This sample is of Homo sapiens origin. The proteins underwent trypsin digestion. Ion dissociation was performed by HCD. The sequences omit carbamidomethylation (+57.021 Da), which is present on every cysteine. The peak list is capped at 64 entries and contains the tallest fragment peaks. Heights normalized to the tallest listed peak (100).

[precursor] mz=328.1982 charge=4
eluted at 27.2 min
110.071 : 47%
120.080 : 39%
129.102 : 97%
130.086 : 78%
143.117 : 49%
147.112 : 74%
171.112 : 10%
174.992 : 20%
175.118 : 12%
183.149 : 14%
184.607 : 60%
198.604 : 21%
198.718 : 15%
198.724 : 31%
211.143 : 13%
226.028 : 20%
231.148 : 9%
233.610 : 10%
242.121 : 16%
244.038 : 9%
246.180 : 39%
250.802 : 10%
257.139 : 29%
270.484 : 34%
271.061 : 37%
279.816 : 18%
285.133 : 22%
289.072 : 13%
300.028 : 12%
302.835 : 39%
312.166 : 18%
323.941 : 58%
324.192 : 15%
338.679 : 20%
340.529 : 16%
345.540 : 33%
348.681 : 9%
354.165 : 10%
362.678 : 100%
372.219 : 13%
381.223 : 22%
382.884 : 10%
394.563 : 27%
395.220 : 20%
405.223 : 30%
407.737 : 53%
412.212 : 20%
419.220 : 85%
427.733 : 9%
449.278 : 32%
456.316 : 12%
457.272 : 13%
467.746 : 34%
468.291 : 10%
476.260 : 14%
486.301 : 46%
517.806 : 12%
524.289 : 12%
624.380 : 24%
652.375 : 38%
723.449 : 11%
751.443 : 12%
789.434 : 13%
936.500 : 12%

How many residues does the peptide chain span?
The peptide is 11 residues long.

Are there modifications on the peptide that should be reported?
No.

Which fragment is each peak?
147.112 [y1], 246.180 [y2], 456.316 [y4], 449.278 [y8 2+], 517.806 [y9 2+], 345.540 [y9 3+], 394.563 [y10 3+], 427.733 [b7 2+], 476.260 [b8 2+], 129.102 [y1-H2O], 130.086 [y1-NH3], 395.220 [b3-H2O], 198.604 [b3-NH3 2+], 362.678 [b6-NH3 2+], 419.220 [b7-NH3 2+], 467.746 [b8-NH3 2+], 524.289 [b9-NH3 2+], 323.941 [prec-NH3 4+], 183.149 [internal IP-CO], 211.143 [internal IP], 257.139 [internal FH-CO], 285.133 [internal FH], 110.071 [imm(H)], 120.080 [imm(F)], 324.192 [prec-NH3 4+ isotope]

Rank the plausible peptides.
KFHGDRIPIVK
Match confidence: 99%
Other contenders: none found